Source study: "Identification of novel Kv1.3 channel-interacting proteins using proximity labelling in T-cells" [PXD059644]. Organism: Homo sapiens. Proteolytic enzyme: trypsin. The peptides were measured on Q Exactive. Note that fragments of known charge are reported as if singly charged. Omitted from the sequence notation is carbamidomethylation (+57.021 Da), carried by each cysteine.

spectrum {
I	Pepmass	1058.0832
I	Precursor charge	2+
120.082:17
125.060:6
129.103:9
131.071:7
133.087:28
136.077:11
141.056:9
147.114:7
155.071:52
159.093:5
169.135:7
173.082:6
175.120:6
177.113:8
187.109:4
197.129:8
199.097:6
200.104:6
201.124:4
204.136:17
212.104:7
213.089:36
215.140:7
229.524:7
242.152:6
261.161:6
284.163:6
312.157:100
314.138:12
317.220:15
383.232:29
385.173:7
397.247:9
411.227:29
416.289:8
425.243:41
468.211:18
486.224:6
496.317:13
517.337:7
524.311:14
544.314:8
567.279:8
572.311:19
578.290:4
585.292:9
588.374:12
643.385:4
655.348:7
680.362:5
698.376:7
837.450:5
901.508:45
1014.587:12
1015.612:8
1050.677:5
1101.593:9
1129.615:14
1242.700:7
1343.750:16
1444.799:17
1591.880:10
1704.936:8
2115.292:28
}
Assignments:
120.082  imm(F)
129.103  y1-18
147.114  y1
169.135  a2
187.109  y2-17
197.129  b2
201.124  internal-TV
204.136  y2
213.089  internal-PD
215.140  internal-TI
261.161  internal-LF
284.163  a3
312.157  b3
314.138  internal-PTD
317.220  y3
383.232  a4
385.173  internal-PTDA
411.227  b4
416.289  y4
425.243  internal-PDVL
486.224  internal-PTDAT
496.317  a5
517.337  y5
524.311  b5
572.311  internal-PDVLF
585.292  internal-PTDATV
588.374  y6
901.508  y9
1014.587  y10
1101.593  b10
1129.615  y11
1242.700  y12
1343.750  y13
1444.799  y14
1591.880  y15
Hits: {"VPDVLFTTIDLPTDATVIGK": "99%"}
Mods: none
Formula: C97H159N21O31
Monoisotopic mass: 2114.1511 Da
Protein match: C2 domain-containing protein 5 (C2CD5, Q86YS7)
Species: Homo sapiens
Residues whose order the peaks leave open: V1-P2, P12-D14